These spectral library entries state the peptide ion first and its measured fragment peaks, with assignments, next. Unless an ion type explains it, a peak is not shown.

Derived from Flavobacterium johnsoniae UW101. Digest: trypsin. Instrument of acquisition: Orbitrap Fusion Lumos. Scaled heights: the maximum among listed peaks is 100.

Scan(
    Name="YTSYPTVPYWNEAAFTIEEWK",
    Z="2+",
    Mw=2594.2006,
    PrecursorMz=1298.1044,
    mz=np.array([159.091, 181.097, 199.107, 233.128, 237.123, 247.107, 261.123, 265.118, 280.165, 298.176, 316.129, 333.192, 334.139, 344.160, 352.149, 362.170, 386.166, 433.243, 444.225, 447.202, 461.240, 462.235, 497.202, 561.244, 591.276, 690.287, 704.362, 761.323, 794.372, 805.407, 952.476, 1023.513, 1094.552, 1223.589, 1337.637, 1523.706, 1765.817, 1783.830]),
    intensity=np.array([21, 94, 40, 30, 23, 25, 32, 40, 70, 28, 62, 40, 100, 27, 16, 19, 11, 16, 21, 22, 14, 19, 20, 25, 36, 43, 23, 30, 15, 42, 51, 34, 34, 17, 29, 23, 11, 94]),
    ann=["imm(W)", "internal-PT-H2O", "internal-PT", "internal-YP-CO", "a2", "b2-H2O", "internal-YP", "b2", "internal-PTV-H2O", "internal-PTV", "internal-EW", "y2", "b3-H2O", "internal-YPT-H2O", "b3", "internal-YPT", "internal-NEAA", "internal-AFTI", "y3-H2O", "internal-PYW", "internal-YPTV", "y3", "b4-H2O", "internal-PYWN", "y4", "internal-PYWNE", "y5", "internal-PYWNEA", "b7-H2O", "y6", "y7", "y8", "y9", "y10", "y11", "y12", "y14-H2O", "y14"]
)
Match probability: 99%